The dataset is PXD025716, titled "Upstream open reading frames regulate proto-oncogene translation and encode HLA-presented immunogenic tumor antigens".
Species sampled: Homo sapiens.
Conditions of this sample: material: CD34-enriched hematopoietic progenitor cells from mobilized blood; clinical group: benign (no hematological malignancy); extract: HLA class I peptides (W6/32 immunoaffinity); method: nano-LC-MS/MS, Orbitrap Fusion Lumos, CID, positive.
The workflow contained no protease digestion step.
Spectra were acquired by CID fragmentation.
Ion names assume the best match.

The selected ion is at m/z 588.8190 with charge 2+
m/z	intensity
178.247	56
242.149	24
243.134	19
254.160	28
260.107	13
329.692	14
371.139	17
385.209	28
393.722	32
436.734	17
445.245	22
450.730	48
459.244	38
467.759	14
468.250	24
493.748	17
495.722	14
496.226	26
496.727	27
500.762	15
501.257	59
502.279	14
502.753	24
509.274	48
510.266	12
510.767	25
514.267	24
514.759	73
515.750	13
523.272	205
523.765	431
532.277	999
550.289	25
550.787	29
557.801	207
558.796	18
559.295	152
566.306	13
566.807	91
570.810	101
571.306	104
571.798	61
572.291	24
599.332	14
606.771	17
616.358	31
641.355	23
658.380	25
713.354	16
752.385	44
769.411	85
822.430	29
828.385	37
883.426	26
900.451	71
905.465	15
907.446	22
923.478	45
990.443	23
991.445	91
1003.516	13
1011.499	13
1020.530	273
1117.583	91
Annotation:
| m/z | ion |
|---|---|
| 822.430 | y(6) |
| 923.478 | y(7) +T |
| 1020.530 | y(8) +P |
| 510.767 | y(8)++ |
| 254.160 | b(2) +RP |
| 502.279 | b(4) +TF |
| 658.380 | b(5) +R |
| 329.692 | b(5)++ |
| 393.722 | b(6)++ +Q |
| 459.244 | b(7)++ +M |
| 523.272 | b(8)++ +Q |
| 242.149 | y(2)-H2O |
| 243.134 | y(2)-NH3 |
| 905.465 | y(7)-H2O |
| 1003.516 | y(8)-NH3 |
| 641.355 | b(5)-NH3 |
| 769.411 | b(6)-NH3 |
| 385.209 | b(6)-NH3++ |
| 900.451 | b(7)-NH3 |
| 450.730 | b(7)-NH3++ |
| 514.267 | b(8)-H2O++ |
| 514.759 | b(8)-NH3++ |
Matches:
1) RPTFRQMQL (confidence 0.99)
Modified residues: none | Molecular formula: C51H85N17O13S | Calculated monoisotopic mass: 1175.6233 Da | Precursor error: +0.1 ppm | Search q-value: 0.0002